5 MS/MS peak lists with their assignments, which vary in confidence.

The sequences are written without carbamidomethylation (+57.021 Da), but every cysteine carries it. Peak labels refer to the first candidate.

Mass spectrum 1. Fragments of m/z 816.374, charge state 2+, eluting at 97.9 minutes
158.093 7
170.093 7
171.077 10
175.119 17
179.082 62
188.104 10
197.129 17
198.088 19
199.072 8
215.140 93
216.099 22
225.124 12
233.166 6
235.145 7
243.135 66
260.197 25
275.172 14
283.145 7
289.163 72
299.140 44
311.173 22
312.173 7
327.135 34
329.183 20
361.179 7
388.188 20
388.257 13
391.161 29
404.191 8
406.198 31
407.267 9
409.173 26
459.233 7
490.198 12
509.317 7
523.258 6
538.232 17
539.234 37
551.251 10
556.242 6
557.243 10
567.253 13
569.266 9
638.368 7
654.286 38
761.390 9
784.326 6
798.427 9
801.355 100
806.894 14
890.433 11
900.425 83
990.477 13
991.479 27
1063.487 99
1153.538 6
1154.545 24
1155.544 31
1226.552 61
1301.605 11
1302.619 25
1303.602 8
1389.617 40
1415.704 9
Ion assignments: 175.119 (y_1 +R), 289.163 (y_3 +GG), 404.191 (y_4 +D), 567.253 (y_5 +Y), 654.286 (y_6 +S), 801.355 (y_7 +F), 900.425 (y_8 +V), 1063.487 (y_9 +Y), 1226.552 (y_10 +Y), 1389.617 (y_11 +Y), 243.135 (b_2 +EI), 406.198 (b_3 +Y), 569.266 (b_4 +Y), 158.093 (y_1-NH3), 784.326 (y_7-NH3), 225.124 (b_2-H2O), 388.188 (b_3-H2O), 551.251 (b_4-H2O), 215.140 (a_2), 299.140 (YY-CO internal), 327.135 (YY internal), 490.198 (YYY internal)
Proposed peptide: EIYYYVFSYDGGR
Certainty: 0.99
Other contenders: none in contention

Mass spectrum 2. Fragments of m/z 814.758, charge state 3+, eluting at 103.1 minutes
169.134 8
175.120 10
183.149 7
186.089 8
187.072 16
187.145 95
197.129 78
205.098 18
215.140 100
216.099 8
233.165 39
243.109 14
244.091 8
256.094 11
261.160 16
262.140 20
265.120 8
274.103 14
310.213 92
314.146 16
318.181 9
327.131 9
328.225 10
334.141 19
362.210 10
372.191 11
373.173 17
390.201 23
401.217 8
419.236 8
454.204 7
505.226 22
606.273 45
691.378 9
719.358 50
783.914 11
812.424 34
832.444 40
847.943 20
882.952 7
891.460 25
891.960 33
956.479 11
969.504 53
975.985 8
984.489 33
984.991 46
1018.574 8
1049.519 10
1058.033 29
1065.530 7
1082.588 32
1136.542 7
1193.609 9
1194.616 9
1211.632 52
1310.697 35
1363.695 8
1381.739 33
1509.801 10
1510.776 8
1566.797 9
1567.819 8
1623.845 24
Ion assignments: 262.140 (y_2 +DK), 390.201 (y_3 +Q), 505.226 (y_4 +D), 606.273 (y_5 +T), 719.358 (y_6 +L), 832.444 (y_7 +L), 969.504 (y_8 +H), 1082.588 (y_9 +L), 1211.632 (y_10 +E), 1310.697 (y_11 +V), 1381.739 (y_12 +A), 691.378 (y_12^2+), 1509.801 (y_13 +Q), 783.914 (y_14^2+ +G), 1623.845 (y_15 +G), 812.424 (y_15^2+), 847.943 (y_16^2+ +A), 891.460 (y_17^2+ +S), 984.489 (y_19^2+ +GE), 1058.033 (y_20^2+ +F), 215.140 (b_2 +IT), 328.225 (b_3 +I), 372.191 (y_3-H2O), 373.173 (y_3-NH3), 1193.609 (y_10-H2O), 1194.616 (y_10-NH3), 882.952 (y_17-NH3^2+), 975.985 (y_19-NH3^2+), 1049.519 (y_20-NH3^2+), 197.129 (b_2-H2O), 310.213 (b_3-H2O), 187.145 (a_2), 186.089 (GQ internal), 187.072 (GE internal), 205.098 (FG internal), 216.099 (SAG internal), 233.165 (IF-CO internal), 243.109 (GGQ internal), 256.094 (GES-H2O internal), 261.160 (IF internal), 274.103 (GES internal), 314.146 (AGGQ internal), 318.181 (IFG internal), 334.141 (FGE internal), 362.210 (TIF internal), 891.960 (y_17^2+ iso1), 984.991 (y_19^2+ iso1)
Proposed peptide: ITIFGESAGGQAVELHLLTDQDK
Certainty: 0.99
Other contenders: none in contention

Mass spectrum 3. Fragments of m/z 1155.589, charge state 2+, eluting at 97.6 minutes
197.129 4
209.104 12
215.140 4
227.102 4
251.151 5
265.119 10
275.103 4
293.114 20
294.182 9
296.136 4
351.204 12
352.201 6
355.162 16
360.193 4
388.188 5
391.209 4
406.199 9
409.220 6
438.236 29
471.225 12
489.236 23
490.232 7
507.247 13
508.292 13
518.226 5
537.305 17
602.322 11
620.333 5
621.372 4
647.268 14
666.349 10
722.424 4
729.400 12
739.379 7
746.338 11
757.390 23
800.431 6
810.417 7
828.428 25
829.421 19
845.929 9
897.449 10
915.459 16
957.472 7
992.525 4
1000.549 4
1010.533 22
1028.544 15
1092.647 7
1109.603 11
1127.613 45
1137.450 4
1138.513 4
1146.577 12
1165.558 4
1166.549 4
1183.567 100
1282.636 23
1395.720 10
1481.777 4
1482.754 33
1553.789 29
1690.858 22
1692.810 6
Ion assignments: 294.182 (y_2 +FK), 351.204 (y_3 +G), 438.236 (y_4 +S), 537.305 (y_5 +V), 666.349 (y_6 +E), 957.472 (y_8 +QY), 1183.567 (y_10 +PE), 1282.636 (y_11 +V), 1395.720 (y_12 +L), 1482.754 (y_13 +S), 1553.789 (y_14 +A), 1690.858 (y_15 +H), 845.929 (y_15^2+), 293.114 (b_2 +EY), 406.199 (b_3 +L), 507.247 (b_4 +T), 620.333 (b_5 +L), 757.390 (b_6 +H), 828.428 (b_7 +A), 915.459 (b_8 +S), 1028.544 (b_9 +L), 1127.613 (b_10 +V), 1481.777 (b_13 +PEQ), 1165.558 (y_10-H2O), 1166.549 (y_10-NH3), 275.103 (b_2-H2O), 388.188 (b_3-H2O), 489.236 (b_4-H2O), 602.322 (b_5-H2O), 739.379 (b_6-H2O), 810.417 (b_7-H2O), 897.449 (b_8-H2O), 1010.533 (b_9-H2O), 1109.603 (b_10-H2O), 265.119 (a_2), 729.400 (a_6), 800.431 (a_7), 1000.549 (a_9), 1146.577 (parent-H2O^2+), 197.129 (VP internal), 209.104 (HA internal), 215.140 (LT internal), 227.102 (PE internal), 251.151 (LH internal), 296.136 (HAS internal), 352.201 (TLH internal), 355.162 (PEQ internal), 409.220 (LHAS internal), 518.226 (PEQY internal), 647.268 (PEQYE internal), 746.338 (PEQYEV internal)
Proposed peptide: EYLTLHASLVPEQYEVSGFK
Certainty: 0.99
Other contenders: none in contention

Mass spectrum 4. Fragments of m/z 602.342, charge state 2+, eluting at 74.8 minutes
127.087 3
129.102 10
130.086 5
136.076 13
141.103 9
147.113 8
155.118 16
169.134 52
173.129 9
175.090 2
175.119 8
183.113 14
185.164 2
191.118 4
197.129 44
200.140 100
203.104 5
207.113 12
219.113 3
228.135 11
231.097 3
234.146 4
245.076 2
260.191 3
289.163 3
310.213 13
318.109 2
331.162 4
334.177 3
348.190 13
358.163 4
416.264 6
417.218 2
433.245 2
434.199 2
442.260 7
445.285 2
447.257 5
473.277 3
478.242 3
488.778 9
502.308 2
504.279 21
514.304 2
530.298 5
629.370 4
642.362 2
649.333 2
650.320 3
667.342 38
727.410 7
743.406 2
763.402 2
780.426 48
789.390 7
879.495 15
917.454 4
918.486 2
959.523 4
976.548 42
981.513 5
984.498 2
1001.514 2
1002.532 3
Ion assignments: 147.113 (y_1 +K), 234.146 (y_2 +S), 348.190 (y_3 +N), 447.257 (y_4 +V), 504.279 (y_5 +G), 667.342 (y_6 +Y), 334.177 (y_6^2+), 780.426 (y_7 +I), 879.495 (y_8 +V), 976.548 (y_9 +P), 488.778 (y_9^2+), 228.135 (b_2 +NI), 129.102 (y_1-H2O), 130.086 (y_1-NH3), 331.162 (y_3-NH3), 649.333 (y_6-H2O), 650.320 (y_6-NH3), 763.402 (y_7-NH3), 959.523 (y_9-NH3), 200.140 (a_2), 169.134 (PV-CO internal), 197.129 (PV internal), 310.213 (IPV internal), 433.245 (VIYG internal), 473.277 (PVIY internal), 530.298 (PVIYG internal), 629.370 (PVIYGV internal), 136.076 (imm(Y))
Proposed peptide: NIPVIYGVNSK
Certainty: 0.99
Other contenders: none in contention

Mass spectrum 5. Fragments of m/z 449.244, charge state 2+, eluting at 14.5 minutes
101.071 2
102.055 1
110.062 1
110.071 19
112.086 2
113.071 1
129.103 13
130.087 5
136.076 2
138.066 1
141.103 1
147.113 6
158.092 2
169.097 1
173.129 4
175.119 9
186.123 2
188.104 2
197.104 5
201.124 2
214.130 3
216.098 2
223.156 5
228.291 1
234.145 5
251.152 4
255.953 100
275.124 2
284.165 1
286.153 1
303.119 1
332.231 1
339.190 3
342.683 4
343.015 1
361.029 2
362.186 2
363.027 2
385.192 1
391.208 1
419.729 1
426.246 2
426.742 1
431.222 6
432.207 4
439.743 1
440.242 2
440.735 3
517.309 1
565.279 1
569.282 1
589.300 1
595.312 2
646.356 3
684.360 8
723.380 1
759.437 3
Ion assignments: 175.119 (y_1 +R), 440.242 (y_3 +HQ), 684.360 (y_5 +PF), 342.683 (y_5^2+), 214.130 (b_2 +GR), 595.312 (b_5 +PFH), 723.380 (b_6 +Q), 362.186 (b_6^2+), 158.092 (y_1-NH3), 286.153 (y_2-NH3), 197.104 (b_2-NH3), 440.735 (parent-NH3^2+), 101.071 (imm(Q)), 110.071 (imm(H)), 112.086 (imm(R-NH3))
Proposed peptide: GRPFHQR
Certainty: 0.60
Other contenders: other 0.40

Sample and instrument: Taxon: Bombyx mori. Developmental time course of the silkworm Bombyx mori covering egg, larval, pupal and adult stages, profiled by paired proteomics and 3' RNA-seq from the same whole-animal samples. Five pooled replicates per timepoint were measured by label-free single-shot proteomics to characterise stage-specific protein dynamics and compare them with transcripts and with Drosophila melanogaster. Experimental condition: material: whole animal; time: pupa, day 3 post-pupation; stage: pupa. Protease used: trypsin. Fragment spectra were generated by HCD and measured on Orbitrap Exploris 480.